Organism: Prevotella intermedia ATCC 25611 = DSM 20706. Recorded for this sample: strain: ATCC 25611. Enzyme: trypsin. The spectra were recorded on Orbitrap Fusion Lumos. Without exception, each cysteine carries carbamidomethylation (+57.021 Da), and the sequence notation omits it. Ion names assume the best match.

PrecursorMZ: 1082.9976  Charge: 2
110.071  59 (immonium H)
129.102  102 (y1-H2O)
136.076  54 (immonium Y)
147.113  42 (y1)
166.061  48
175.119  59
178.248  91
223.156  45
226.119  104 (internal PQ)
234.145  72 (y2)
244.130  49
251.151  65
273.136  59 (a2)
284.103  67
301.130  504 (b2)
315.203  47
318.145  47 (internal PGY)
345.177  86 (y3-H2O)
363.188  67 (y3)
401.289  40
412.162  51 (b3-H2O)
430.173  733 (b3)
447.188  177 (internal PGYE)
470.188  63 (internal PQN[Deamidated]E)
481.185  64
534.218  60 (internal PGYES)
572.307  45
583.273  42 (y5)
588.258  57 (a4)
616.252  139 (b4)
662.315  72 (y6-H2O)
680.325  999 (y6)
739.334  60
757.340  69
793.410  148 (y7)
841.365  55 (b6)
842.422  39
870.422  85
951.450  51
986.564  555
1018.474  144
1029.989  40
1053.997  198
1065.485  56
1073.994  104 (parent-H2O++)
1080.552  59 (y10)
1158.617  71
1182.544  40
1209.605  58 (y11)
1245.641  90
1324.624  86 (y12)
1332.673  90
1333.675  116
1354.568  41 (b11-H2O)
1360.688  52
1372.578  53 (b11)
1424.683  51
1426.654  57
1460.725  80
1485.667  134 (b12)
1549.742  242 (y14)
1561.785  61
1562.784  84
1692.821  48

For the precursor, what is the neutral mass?
2163.981 Da, the result of (m/z minus 1.00728) times 2.

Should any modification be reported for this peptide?
Yes, modified as follows: deamidation on N7.

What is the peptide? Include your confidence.
YHEWPQN[Deamidated]ETSVIPGYESK (confidence 0.99)

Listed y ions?
y1, y2, y3, y5, y6, y7, y10, y11, y12 and y14.

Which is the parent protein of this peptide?
Peptidase (CTM53_04760, A0AAJ3VE93), residues 177 to 194; number of other genes with the same peptide: 4.